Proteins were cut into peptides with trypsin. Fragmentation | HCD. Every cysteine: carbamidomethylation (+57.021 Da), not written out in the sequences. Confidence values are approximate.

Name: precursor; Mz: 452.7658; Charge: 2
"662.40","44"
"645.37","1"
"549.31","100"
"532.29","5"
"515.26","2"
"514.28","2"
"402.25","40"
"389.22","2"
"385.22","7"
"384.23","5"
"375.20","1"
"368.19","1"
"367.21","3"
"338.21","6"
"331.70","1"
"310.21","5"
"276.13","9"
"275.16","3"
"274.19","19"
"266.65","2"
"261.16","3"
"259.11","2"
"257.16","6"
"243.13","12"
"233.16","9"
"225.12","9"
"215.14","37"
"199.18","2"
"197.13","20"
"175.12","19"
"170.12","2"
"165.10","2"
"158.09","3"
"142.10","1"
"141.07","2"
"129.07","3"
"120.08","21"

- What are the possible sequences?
  ELIFQVR - 0.99

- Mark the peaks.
    120.08 F immonium
  158.09 y1-NH3
  175.12 y1
  215.14 a2
  225.12 b2-H2O
  233.16 int(IF-CO)
  243.13 b2
  257.16 y2-NH3
  261.16 int(IF)
  266.65 y4-NH3++
  274.19 y2
  275.16 y4++
  276.13 int(FQ)
  331.70 y5++
  338.21 b3-H2O
  375.20 int(FQV)
  384.23 y3-H2O
  385.22 y3-NH3
  389.22 int(IFQ)
  402.25 y3
  532.29 y4-NH3
  549.31 y4
  645.37 y5-NH3
  662.40 y5

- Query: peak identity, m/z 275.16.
  m/z 275.16: y4++, the last 4 residues (FQVR), charge 2+.

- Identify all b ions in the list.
  b2.

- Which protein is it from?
  GTP-binding protein Rit2 (RIT2, Q99578), residues 115 to 121.